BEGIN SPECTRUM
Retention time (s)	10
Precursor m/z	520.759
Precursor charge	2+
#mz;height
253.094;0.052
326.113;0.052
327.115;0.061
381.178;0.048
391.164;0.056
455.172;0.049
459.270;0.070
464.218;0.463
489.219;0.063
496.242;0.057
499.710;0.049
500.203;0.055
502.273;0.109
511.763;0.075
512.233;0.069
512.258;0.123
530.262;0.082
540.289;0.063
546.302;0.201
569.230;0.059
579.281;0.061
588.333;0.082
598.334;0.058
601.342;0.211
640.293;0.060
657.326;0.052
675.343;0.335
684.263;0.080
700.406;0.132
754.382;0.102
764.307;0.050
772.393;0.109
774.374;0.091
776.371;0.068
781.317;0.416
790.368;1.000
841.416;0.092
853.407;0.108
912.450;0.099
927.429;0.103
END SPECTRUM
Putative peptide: LHDESGLNR (99%)
Modified residues: none
Monoisotopic mass: 1039.5047 Da
Matched intensity: 44%
Backbone bonds with an ion: 5 of 8
Protein: Septin-2 (SEPTIN2, Q15019)
Residues: 130-138
Peptide ends: one end was not made by the enzyme
Residues the ladder does not order: G6-R9
Labelled peaks: y4 (459.270), y5 (546.302), y6 (675.343), y7 (790.368), y8 (927.429), y8++ (464.218), y6-H2O (657.326), int HD (253.094)

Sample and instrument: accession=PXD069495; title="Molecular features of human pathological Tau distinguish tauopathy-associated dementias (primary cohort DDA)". The sample analysed here came from Homo sapiens. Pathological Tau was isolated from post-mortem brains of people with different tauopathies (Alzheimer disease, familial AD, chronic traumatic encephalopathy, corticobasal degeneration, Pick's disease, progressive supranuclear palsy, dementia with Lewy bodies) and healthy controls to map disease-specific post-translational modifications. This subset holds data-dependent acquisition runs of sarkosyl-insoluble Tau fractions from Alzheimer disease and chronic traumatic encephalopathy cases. Sample conditions: material: cerebral cortex; clinical group: chronic traumatic encephalopathy; extract: sarkosyl-insoluble fraction. The protease here was trypsin. Instrument for these spectra: timsTOF Pro.